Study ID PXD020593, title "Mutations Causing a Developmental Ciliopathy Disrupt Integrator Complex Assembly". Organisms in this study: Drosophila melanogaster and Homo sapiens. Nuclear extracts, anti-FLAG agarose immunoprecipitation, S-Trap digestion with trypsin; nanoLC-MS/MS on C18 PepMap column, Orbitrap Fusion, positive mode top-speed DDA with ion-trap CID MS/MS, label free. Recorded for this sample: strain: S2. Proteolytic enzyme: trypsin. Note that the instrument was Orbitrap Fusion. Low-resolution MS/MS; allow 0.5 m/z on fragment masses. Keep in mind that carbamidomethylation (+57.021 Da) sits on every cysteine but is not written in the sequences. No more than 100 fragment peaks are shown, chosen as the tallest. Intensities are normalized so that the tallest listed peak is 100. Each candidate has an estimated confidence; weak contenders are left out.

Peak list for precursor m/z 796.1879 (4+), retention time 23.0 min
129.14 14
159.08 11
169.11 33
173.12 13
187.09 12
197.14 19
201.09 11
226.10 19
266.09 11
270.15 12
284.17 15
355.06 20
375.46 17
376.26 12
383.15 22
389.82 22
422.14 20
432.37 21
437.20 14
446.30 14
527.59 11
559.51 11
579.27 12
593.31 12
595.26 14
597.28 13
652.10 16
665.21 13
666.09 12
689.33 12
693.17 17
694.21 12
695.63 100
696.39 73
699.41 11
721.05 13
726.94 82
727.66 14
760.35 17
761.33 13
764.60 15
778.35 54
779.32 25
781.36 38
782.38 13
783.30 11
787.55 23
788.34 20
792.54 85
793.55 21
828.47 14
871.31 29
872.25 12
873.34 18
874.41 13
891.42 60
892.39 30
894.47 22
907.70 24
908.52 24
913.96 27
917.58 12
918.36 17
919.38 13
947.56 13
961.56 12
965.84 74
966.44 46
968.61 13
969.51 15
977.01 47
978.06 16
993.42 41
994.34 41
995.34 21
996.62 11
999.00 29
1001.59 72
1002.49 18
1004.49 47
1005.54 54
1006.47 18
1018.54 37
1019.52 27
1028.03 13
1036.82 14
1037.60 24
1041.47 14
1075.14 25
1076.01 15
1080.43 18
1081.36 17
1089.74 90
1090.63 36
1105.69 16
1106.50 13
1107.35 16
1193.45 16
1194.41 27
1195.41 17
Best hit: TIGHQQLIIPAGPNSAPPQHMVIPLHTSVK [confident, 99%]
PTMs: none | Molecular formula: C143H233N41O39S | Calculated monoisotopic mass: 3180.7230 Da | Mass error: -0.2 ppm | Explained intensity: 34% | Backbone bonds with an ion: 11 of 29 | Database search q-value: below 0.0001 | Precursor neutral mass: 3180.722 Da
Identified fragments: 1089.74 (y21^2+) | 792.54 (y14^2+) | 726.94 (y21^3+) | 891.42 (b8) | 778.35 (b7) | 1005.54 (y19^2+) | 977.01 (y18^2+) | 1004.49 (b9) | 993.42 (y9) | 781.36 (y7) | 892.39 (b8 M+1) | 871.31 (y16^2+ or b25^3+) | 779.32 (b7 M+1) | 389.82 (b7^2+) | 894.47 (y8) | 760.35 (b7-H2O) | 764.60 (b15^2+ or y22^3+) | 446.30 (b8^2+) | 1041.47 (y20^2+) | 782.38 (y7 M+1) | 665.21 (b6) | 187.09 (a2)